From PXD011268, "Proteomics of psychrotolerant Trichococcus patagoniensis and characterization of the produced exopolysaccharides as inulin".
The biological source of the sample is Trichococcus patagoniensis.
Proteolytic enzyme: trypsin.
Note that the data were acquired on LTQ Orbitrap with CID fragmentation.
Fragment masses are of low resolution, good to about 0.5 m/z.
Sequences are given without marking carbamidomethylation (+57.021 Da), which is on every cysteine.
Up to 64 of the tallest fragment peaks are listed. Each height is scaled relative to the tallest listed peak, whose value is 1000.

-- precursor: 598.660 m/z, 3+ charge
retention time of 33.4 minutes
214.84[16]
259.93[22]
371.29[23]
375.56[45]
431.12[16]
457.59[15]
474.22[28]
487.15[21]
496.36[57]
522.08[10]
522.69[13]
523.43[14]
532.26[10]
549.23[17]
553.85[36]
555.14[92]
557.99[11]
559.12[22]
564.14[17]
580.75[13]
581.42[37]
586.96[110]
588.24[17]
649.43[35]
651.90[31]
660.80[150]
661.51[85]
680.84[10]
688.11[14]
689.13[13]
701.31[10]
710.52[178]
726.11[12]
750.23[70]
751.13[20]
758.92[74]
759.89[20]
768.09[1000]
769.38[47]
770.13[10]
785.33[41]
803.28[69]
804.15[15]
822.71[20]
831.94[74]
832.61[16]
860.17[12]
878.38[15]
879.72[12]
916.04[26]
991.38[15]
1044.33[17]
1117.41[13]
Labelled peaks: 259.93 [b2], 375.56 [y7^2], 474.22 [b4], 487.15 [y9-18^2], 496.36 [y9^2], 553.85 [y10^2], 555.14 [y15^3], 586.96 [b5], 649.43 [y6], 651.90 [y12-18^2], 660.80 [y12^2], 710.52 [y13^2], 750.23 [y7], 751.13 [y7 iso1], 758.92 [y14-18^2], 768.09 [y14^2], 785.33 [b7-18], 803.28 [b7], 804.15 [b7 iso1], 831.94 [y15^2]
Putative peptide: MKDVLTDIQTGAFAKR
Confidence in the match: almost certain, 99%
Mods: none
Formula: C78H132N22O24S
Theoretical neutral mass: 1792.9506 Da
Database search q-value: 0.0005
Protein's organism: Trichococcus patagoniensis
Observed mass: 1792.958 Da